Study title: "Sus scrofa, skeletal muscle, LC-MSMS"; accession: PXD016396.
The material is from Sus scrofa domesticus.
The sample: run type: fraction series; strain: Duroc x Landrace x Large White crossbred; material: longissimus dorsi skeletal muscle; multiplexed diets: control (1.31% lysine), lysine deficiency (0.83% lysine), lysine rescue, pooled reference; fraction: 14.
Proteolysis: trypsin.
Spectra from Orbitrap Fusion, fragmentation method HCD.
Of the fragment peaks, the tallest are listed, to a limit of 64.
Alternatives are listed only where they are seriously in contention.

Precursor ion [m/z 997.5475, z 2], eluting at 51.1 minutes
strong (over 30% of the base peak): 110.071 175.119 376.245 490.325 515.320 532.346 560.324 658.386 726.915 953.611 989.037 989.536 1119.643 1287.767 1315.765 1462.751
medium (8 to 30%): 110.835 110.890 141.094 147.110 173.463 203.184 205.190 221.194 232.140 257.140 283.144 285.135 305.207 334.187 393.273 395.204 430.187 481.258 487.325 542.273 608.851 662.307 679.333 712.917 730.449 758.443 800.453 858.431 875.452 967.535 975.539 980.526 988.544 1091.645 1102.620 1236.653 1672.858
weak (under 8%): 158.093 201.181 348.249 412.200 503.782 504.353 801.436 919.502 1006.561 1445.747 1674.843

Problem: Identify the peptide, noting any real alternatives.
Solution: [iTRAQ8plex]-ARPEFTLPVHFYGR (0.99)

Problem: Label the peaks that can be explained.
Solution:
imm H: 110.071
y1-NH3: 158.093
y1: 175.119
y2: 232.140
int. HF-CO: 257.140
int. HF: 285.135
int. PVH: 334.187
a1: 348.249
b1: 376.245
y3: 395.204
int. PVHF: 481.258
a2: 504.353
b2-NH3: 515.320
b2: 532.346
y4: 542.273
b7++: 560.324
b8++: 608.851
b9++: 658.386
y5-NH3: 662.307
y5: 679.333
b10++: 726.915
a4: 730.449
b4: 758.443
b11++: 800.453
y7-NH3: 858.431
y7: 875.452
y8: 988.544
precursor-NH3++: 989.037
b6-NH3: 989.536
b6: 1006.561
a7: 1091.645
b7-NH3: 1102.620
b7: 1119.643
y10: 1236.653
a9: 1287.767
b9: 1315.765
y12: 1462.751

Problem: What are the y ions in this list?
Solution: y1, y2, y3, y4, y5, y7, y8, y10 and y12.

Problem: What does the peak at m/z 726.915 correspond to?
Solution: The ion observed at m/z 726.915 is b10++. It represents the first 10 residues (ARPEFTLPVH), charge 2+.

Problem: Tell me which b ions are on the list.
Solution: b1, b2, b4, b6, b7, b8, b9, b10 and b11.

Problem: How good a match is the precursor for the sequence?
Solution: Taking 997.5493 as the calculated m/z, the error equals -1.8 ppm.